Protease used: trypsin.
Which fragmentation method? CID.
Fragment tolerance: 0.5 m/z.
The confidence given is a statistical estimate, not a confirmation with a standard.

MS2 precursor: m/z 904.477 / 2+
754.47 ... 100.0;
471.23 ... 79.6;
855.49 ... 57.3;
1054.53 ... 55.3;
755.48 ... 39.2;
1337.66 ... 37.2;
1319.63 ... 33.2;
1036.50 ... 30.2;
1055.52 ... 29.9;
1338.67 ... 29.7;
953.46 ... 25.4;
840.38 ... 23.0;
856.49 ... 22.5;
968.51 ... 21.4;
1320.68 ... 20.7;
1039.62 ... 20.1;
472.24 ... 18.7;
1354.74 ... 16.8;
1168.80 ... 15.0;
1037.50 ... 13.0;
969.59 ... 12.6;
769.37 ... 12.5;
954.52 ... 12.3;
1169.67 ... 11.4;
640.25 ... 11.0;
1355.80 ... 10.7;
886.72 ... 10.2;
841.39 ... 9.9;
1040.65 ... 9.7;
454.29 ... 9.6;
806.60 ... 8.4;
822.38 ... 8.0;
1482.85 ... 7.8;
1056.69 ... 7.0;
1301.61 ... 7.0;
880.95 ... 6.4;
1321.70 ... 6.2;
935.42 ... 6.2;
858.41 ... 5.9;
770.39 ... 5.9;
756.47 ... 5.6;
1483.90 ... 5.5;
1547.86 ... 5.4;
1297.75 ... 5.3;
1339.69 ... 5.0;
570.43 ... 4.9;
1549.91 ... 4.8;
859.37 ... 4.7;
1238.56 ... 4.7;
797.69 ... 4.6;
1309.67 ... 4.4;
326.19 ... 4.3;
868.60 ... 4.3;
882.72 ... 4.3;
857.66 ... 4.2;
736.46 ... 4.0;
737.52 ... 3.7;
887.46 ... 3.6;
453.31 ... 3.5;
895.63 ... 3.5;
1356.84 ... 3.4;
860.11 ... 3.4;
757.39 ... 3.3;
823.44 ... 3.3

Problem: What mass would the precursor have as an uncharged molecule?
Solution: M = (m/z − 1.00728) × 2 = 1806.939 Da.

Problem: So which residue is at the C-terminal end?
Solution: Residue: lysine (K).

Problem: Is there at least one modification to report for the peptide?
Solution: The answer is no.

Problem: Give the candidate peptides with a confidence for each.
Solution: PVEGAGEEALTPSVPINK (99%)

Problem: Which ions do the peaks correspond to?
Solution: y(7) at 754.47, y(4) at 471.23, y(8) at 855.49, b(11) at 1054.53, y(7) iso1 at 755.48, b(14) at 1337.66, b(14)-18 at 1319.63, b(11)-18 at 1036.50, b(11) iso1 at 1055.52, b(14) iso1 at 1338.67, b(10) at 953.46, b(9) at 840.38, y(8) iso1 at 856.49, y(9) at 968.51, b(14)-18 iso1 at 1320.68, y(10) at 1039.62, y(4) iso1 at 472.24, y(13) at 1354.74, y(11) at 1168.80, b(11)-18 iso1 at 1037.50, y(9) iso1 at 969.59, b(8) at 769.37, b(10) iso1 at 954.52, y(11) iso1 at 1169.67, b(7) at 640.25, y(13) iso1 at 1355.80, b(9) iso1 at 841.39, y(10) iso1 at 1040.65, b(5) or y(4)-17 at 454.29, y(16)^2+ at 806.60, b(9)-18 at 822.38, y(15) at 1482.85, b(10)-18 at 935.42, b(8) iso1 at 770.39, y(15) iso1 at 1483.90, b(16) at 1547.86, y(12) at 1297.75, y(5) at 570.43, b(13) at 1238.56, a(14) at 1309.67, b(3) at 326.19, y(7)-18 at 736.46, y(4)-18 at 453.31, parent-18^2+ at 895.63, b(9)-18 iso1 at 823.44

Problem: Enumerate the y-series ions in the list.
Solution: y4, y5, y7, y8, y9, y10, y11, y12, y13, y15 and y16.